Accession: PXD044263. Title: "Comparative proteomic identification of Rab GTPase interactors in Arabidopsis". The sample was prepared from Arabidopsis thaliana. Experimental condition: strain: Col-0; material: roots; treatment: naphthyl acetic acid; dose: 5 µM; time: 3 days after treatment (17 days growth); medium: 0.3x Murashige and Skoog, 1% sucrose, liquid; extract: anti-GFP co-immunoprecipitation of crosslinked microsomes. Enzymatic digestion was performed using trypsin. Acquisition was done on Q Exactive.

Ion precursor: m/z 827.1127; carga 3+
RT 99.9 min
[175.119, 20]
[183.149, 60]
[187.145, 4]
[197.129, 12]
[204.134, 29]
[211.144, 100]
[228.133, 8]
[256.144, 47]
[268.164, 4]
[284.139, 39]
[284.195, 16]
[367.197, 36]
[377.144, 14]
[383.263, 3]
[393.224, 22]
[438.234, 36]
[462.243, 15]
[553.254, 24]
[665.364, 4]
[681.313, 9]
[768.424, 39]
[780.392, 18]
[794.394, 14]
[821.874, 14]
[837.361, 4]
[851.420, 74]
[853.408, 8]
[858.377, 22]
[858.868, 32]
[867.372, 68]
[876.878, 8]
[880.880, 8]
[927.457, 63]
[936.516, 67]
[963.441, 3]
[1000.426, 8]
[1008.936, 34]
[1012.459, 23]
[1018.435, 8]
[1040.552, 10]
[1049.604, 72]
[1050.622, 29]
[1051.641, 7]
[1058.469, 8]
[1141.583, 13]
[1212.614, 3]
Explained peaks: 204.134: y2; 367.197: y3; 438.234: y4; 665.364: y6; 780.392: y7; 927.457: y8; 1040.552: y9; 1141.583: y10; 1212.614: y11; 284.195: b3; 383.263: b4; 768.424: b7; 936.516: b9; 1049.604: b10; 377.144: int. FDN
Call: IGLVQQEPALFAATIFDNIAYGK (very high)
Mods: none
Elemental formula: C116H179N27O33
Matched intensity: 37%
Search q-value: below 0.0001
Neutral mass: 2478.316 Da